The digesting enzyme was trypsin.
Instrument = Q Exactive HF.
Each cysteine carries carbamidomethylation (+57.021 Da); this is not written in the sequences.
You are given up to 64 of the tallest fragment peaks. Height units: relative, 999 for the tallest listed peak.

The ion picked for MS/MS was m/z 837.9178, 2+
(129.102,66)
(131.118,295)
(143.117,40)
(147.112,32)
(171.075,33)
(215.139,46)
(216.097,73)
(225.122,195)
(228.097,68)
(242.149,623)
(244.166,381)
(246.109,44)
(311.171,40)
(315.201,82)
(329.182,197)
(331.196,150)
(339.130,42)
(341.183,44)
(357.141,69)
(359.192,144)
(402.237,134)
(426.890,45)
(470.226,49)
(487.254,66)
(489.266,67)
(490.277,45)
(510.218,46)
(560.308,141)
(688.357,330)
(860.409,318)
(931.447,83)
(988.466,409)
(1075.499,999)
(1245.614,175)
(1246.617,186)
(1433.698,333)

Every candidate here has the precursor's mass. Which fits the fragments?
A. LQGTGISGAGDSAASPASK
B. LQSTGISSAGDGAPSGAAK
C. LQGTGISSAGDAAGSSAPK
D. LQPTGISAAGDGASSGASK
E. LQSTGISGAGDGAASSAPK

Chosen: E (LQSTGISGAGDGAASSAPK). The counts of b and y ions that match are 6 for A, 8 for B, 10 for C, 3 for D and 16 for E.

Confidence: high, 99%
Ions assigned: 129.102 [y1-H2O]; 147.112 [y1]; 216.097 [QS internal]; 225.122 [b2-NH3]; 228.097 [STG-H2O internal]; 242.149 [b2]; 244.166 [y2]; 246.109 [STG internal]; 311.171 [b3-H2O]; 315.201 [y3]; 329.182 [b3]; 359.192 [STGI internal]; 402.237 [y4]; 470.226 [b5-NH3]; 487.254 [b5]; 489.266 [y5]; 560.308 [y6]; 688.357 [y8]; 860.409 [y10]; 931.447 [y11]; 988.466 [y12]; 1075.499 [y13]; 1245.614 [y15]; 1246.617 [y15 M+1]; 1433.698 [y17]